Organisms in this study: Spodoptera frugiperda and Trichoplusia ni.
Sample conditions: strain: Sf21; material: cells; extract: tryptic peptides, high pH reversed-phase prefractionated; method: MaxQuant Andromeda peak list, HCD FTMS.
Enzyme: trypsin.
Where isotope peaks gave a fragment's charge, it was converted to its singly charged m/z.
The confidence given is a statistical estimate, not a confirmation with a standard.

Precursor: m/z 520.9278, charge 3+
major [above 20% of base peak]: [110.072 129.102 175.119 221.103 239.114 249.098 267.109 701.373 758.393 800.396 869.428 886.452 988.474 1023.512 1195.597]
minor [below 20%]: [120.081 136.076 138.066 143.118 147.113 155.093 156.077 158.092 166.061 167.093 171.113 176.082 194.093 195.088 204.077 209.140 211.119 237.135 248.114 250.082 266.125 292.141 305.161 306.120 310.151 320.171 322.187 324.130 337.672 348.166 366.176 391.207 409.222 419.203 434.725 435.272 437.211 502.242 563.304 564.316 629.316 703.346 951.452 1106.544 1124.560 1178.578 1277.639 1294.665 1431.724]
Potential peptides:
* EHVATHQGHELFR: very strong
PTMs: none
Elemental formula: C68H101N23O20
Calculated monoisotopic mass: 1559.7593 Da
Precursor error: +1.4 ppm
Share of listed intensity explained: 74%
Bond coverage: 12 of 12
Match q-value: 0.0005
From protein: Uncharacterized protein LOC118279338 (LOC118279338, A0A9R0ES88)
Residues: 402-414
Species: Spodoptera frugiperda
Ion assignments: 110.07 imm. H, 120.08 imm. F, 143.12 internal VA-28, 158.09 y(1)-17, 167.09 internal GH-28, 171.11 internal VA, 175.12 y(1), 195.09 internal GH, 209.14 internal HV-28, 237.14 internal HV, 239.11 a(2), 249.10 b(2)-18, 266.13 internal HQ, 267.11 b(2), 292.14 internal ATH-18, 305.16 y(2)-17, 306.12 internal GHE-18, 310.15 internal ATH, 322.19 y(2), 324.13 internal GHE, 348.17 b(3)-18, 366.18 b(3), 409.22 a(4), 419.20 b(4)-18, 434.73 y(7)-18^2, 435.27 y(3), 437.21 b(4), 564.32 y(4), 701.37 y(5), 758.39 y(6), 869.43 y(7)-17, 886.45 y(7), 1023.51 y(8), 1106.54 y(9)-18, 1124.56 y(9), 1178.58 y(10)-17, 1195.60 y(10), 1277.64 y(11)-17, 1294.67 y(11), 1431.72 y(12)